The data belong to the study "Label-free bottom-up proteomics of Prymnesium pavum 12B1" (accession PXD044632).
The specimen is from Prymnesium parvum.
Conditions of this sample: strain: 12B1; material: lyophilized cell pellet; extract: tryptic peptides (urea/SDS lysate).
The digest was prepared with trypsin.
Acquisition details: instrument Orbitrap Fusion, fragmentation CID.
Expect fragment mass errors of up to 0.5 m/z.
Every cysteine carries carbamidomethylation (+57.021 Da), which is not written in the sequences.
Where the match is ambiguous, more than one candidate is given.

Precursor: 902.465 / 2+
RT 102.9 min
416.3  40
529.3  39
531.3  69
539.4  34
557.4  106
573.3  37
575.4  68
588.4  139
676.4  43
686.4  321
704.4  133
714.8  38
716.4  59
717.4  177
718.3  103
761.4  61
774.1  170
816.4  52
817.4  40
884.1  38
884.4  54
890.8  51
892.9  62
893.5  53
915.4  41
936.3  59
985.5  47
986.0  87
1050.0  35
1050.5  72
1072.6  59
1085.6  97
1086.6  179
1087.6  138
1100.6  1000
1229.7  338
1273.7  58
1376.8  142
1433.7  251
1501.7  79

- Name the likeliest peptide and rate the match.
  GTVLGFEPNGAMVDIGVK (very strong, 99%)

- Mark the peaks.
  - 416.3: y4
- 531.3: y5
- 557.4: b6-H2O
- 575.4: b6
- 676.4: a7
- 686.4: b7-H2O
- 704.4: b7
- 717.4: y14^2+
- 761.4: y7
- 774.1: y15^2+
- 893.5: p-H2O^2+
- 915.4: b9
- 985.5: y10-H2O
- 1100.6: y11
- 1229.7: y12
- 1273.7: b13
- 1376.8: y13
- 1433.7: y14
- 1501.7: b15